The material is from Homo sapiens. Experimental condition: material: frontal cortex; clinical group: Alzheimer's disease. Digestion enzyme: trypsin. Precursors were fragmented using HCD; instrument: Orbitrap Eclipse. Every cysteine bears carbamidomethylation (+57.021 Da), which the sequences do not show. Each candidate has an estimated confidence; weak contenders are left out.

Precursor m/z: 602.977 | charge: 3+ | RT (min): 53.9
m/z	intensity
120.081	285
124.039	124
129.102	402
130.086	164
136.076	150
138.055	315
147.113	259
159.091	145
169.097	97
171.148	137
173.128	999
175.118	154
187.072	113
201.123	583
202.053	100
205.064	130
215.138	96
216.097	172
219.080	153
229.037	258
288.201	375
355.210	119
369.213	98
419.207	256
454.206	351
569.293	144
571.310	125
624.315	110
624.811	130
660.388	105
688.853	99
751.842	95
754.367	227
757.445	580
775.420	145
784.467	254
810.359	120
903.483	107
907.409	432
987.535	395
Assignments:
120.081: Imm-F
173.128: a2
175.118: y1
201.123: b2
355.210: y3-CH4SO
419.207: y3
569.293: y9^2+
624.315: y10-H2O^2+
624.811: y10-NH3^2+
660.388: y5
754.367: y12^2+
775.420: y6
903.483: y7
Top candidate: SLVNQQSFQDIKPM[Oxidation]R (0.85); or SLVNQQSFQDIKP[Oxidation]MR (0.10)
Positional isomers that this scan does not fully resolve.
Modified residues: oxidation on M14 | Calculated monoisotopic mass: 1805.9094 Da | Backbone bonds with an ion: 8 of 14